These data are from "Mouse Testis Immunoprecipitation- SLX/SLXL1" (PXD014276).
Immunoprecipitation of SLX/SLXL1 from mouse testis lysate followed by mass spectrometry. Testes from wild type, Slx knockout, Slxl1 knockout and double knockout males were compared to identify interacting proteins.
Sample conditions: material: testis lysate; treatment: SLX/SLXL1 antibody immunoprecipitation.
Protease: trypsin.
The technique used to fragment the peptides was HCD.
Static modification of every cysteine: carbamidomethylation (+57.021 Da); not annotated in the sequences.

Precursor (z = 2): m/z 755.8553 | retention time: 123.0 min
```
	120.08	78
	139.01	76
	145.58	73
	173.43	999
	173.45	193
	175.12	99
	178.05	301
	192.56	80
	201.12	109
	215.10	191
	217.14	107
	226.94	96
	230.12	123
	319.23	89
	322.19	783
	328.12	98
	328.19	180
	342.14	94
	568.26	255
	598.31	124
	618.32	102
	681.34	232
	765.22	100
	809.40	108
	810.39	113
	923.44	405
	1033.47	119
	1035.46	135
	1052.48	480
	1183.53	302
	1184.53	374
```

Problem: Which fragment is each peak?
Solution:
- 175.12: y1 +R
- 322.19: y2 +F
- 568.26: y4 +MD
- 681.34: y5 +I
- 809.40: y6 +Q
- 923.44: y7 +N
- 1052.48: y8 +E
- 1183.53: y9 +M
- 215.10: b2 +VD
- 328.19: b3 +I
- 1035.46: y8-17
- 120.08: F immonium
- 1184.53: y9 13C

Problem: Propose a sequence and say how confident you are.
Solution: VDIMENQIMDFR (very high, 99%)

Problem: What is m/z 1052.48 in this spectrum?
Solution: m/z 1052.48 is assigned as y8, that is, the last 8 residues (ENQIMDFR), charge 1+.

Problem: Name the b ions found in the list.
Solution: b2 and b3.

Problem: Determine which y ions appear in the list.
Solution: y1, y2, y4, y5, y6, y7, y8 and y9.